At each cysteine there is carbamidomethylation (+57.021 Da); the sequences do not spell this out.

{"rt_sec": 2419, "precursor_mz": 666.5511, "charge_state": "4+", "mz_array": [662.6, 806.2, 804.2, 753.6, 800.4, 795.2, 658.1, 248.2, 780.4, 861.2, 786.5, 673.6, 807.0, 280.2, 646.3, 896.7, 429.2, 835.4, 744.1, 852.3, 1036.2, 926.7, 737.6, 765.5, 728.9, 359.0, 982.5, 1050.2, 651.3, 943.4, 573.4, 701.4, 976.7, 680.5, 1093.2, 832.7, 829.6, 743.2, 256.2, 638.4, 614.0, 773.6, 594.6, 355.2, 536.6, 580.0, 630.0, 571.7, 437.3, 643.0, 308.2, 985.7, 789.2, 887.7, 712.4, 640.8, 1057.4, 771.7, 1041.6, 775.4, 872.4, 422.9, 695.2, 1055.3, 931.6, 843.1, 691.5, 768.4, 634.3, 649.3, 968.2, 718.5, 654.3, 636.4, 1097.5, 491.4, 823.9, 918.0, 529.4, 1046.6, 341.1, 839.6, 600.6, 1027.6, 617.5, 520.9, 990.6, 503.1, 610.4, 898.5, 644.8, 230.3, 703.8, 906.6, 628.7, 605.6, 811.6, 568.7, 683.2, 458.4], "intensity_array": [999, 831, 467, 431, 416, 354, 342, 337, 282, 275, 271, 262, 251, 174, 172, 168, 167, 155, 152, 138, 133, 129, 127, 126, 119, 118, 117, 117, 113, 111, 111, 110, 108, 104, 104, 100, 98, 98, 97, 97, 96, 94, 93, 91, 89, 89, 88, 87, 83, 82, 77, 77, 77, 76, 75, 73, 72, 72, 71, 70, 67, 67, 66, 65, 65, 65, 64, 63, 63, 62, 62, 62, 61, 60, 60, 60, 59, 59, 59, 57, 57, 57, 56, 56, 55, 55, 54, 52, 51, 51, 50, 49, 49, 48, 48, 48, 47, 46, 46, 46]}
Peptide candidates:
1) CFEKFCANTCAECRKPIGADTK [0.99]
Chemical formula: C110H175N33O36S4
Calculated monoisotopic mass: 2662.1760 Da
Intensity explained: 35%
Cleavages seen: 16 of 21
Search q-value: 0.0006
From protein: Four and a half LIM domains protein 1 (FHL1, A0A6J0V5X6)
Residues: 47-68
Stretches of unproven order: A11-E12, P16-I17, G18-D20, T21-K22
Explained peaks: 248.2 [y2]; 491.4 [y5]; 701.4 [y7]; 829.6 [y8]; 985.7 [y9]; 573.4 [y10^2+]; 673.6 [y12^2+]; 753.6 [y13^2+]; 804.2 [y14^2+]; 861.2 [y15^2+]; 896.7 [y16^2+]; 976.7 [y17^2+]; 1050.2 [y18^2+]; 743.2 [y19^3+]; 835.4 [y21^3+]; 308.2 [b2]; 712.4 [b5]; 872.4 [b6]; 943.4 [b7]; 1057.4 [b8]; 580.0 [b9^2+]; 918.0 [b14^2+]; 806.2 [b20^3+]; 280.2 [a2]

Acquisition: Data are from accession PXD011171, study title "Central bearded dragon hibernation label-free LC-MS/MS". The analysed material came from Pogona vitticeps. Proteolysis: trypsin. MS/MS acquired on Orbitrap Fusion Lumos. Expect fragment mass errors of up to 0.5 m/z.